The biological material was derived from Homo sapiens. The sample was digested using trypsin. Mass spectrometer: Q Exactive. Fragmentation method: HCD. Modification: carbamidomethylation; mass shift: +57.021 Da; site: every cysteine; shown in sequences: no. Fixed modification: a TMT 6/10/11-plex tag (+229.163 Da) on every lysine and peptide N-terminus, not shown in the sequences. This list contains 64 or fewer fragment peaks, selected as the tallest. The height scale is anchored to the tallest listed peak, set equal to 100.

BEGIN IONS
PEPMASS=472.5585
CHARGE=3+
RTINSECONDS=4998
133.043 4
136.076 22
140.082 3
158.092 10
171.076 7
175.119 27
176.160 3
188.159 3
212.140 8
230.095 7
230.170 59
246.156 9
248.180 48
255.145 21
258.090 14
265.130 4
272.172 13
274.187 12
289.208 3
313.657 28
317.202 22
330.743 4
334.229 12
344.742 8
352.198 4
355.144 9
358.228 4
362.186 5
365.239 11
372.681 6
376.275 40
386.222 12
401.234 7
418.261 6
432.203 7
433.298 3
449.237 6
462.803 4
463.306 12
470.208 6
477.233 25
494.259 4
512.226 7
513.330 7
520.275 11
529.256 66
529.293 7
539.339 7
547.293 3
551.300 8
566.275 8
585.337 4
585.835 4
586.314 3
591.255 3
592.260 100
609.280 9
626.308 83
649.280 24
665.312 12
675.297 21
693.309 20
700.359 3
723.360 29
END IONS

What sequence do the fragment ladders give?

For precursor m/z 472.5585 and charge 3+: neutral mass 1414.654 Da.

With water plus a proton (19.018) as the starting point, the y ladder from the C-terminus reads:
y1 175.119: +156.101 = R
y2 272.172: +97.053 = P
y3 432.203: +160.031 = C(+57.02)
y4 529.256: +97.053 = P
y5 626.308: +97.052 = P
y6 723.360: +97.052 = P
MH+ minus the last y ion: 692.30 = a gap that this step does not resolve

b ladder (N-terminus first), start = proton (1.007):
b1 317.202: +316.195 = S with the terminal +229.16
b2 477.233: +160.031 = C(+57.02)
b3 592.260: +115.027 = D
b4 693.309: +101.049 = T

Match: SCDTPPPCPR, calculated mass 1414.654 Da.

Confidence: 0.99
Marked peaks: {"imm. C(cam)": 133.043, "y1-NH3": 158.092, "y1": 175.119, "int. PC-CO": 230.095, "tag ion": 230.170, "y2-NH3": 255.145, "int. PC": 258.090, "y4++": 265.130, "y2": 272.172, "a1": 289.208, "y5++": 313.657, "b1": 317.202, "int. PPC": 355.144, "y6++": 362.186, "y3": 432.203, "a2": 449.237, "b2": 477.233, "y4-NH3": 512.226, "y4": 529.256, "b3": 592.260, "y5-NH3": 609.280, "y5": 626.308, "a4": 665.312, "b4-H2O": 675.297, "b4": 693.309, "y6": 723.360}